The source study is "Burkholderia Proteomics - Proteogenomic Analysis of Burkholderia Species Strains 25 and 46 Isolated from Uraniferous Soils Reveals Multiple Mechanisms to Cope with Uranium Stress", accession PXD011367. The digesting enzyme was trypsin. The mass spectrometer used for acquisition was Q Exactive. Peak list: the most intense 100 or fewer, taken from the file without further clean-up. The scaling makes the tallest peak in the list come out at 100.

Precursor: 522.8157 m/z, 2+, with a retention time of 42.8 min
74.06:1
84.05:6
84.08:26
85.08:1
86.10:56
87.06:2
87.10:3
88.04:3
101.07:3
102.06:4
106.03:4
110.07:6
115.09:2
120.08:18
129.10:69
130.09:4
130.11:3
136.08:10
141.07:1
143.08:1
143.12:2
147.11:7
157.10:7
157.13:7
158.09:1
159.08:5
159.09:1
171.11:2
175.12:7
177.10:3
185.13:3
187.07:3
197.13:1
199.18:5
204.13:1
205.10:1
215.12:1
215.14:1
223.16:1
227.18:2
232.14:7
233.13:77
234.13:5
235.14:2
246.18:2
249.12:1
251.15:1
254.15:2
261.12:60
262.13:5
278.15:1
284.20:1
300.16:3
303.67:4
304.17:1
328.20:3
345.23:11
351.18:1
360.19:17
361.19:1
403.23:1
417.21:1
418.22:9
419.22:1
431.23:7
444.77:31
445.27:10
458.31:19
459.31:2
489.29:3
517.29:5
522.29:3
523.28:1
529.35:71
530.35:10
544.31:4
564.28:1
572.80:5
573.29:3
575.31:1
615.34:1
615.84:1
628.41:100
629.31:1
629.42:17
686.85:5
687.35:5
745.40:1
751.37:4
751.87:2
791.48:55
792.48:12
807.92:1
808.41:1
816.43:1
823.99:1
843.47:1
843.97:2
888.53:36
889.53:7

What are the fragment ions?
175.12 is y1; 232.14 is y2; 345.23 is y3; 458.31 is y4; 529.35 is y5; 628.41 is y6; 791.48 is y7; 888.53 is y8; 444.77 is y8^2; 157.10 is b2; 254.15 is b3; 417.21 is b4; 158.09 is y1-NH3; 215.12 is y2-NH3; 328.20 is y3-NH3; 129.10 is a2; 143.12 is internal VA-CO; 157.13 is internal AL-CO; 171.11 is internal VA; 185.13 is internal AL; 197.13 is internal VP; 199.18 is internal LL-CO; 227.18 is internal LL; 233.13 is internal PY-CO; 261.12 is internal PY; 284.20 is internal VAL; 360.19 is internal VPY; 431.23 is internal PYVA; 86.10 is imm. L/I; 136.08 is imm. Y; 87.10 is imm. L/I isotope; 130.11 is a2 isotope; 234.13 is internal PY-CO isotope; 262.13 is internal PY isotope; 361.19 is internal VPY isotope; 445.27 is y8^2 isotope; 459.31 is y4 isotope; 530.35 is y5 isotope; 629.42 is y6 isotope; 792.48 is y7 isotope; 889.53 is y8 isotope

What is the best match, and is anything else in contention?
* GVPYVALLGR	99%